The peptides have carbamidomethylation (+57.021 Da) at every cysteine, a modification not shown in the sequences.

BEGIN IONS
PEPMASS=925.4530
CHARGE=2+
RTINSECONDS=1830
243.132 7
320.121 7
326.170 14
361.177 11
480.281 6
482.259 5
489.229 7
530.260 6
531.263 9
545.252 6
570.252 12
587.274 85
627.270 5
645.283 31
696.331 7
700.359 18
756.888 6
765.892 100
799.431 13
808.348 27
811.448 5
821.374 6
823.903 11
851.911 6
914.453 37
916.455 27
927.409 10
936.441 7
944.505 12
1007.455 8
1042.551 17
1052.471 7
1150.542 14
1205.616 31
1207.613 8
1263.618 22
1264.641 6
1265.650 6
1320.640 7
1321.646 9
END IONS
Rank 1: FGDPLDYKDVIPEADR
Posterior probability: 0.99
Monoisotopic mass: 1848.8894 Da
Explained intensity: 81%
Backbone bonds with an ion: 10 of 15
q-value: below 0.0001
Neutral mass: 1848.891 Da
Explained peaks: 361.18 -> y3, 587.27 -> y5, 700.36 -> y6, 799.43 -> y7, 914.45 -> y8, 1042.55 -> y9, 1205.62 -> y10, 1320.64 -> y11, 765.89 -> y13²⁺, 851.91 -> y15²⁺, 320.12 -> b3, 530.26 -> b5, 645.28 -> b6, 808.35 -> b7, 936.44 -> b8, 1150.54 -> b10, 1263.62 -> b11, 570.25 -> y5-NH3, 756.89 -> y13-H2O²⁺, 627.27 -> b6-H2O, 916.46 -> parent-H2O²⁺, 326.17 -> DPL internal, 489.23 -> PLDY internal, 1321.65 -> y11 M+1

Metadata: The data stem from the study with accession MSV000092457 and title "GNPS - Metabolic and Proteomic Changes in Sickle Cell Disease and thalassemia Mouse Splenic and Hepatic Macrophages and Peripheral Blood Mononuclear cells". The analysed material came from Mus musculus. Protease for the digest: trypsin. The instrument was timsTOF Pro 2.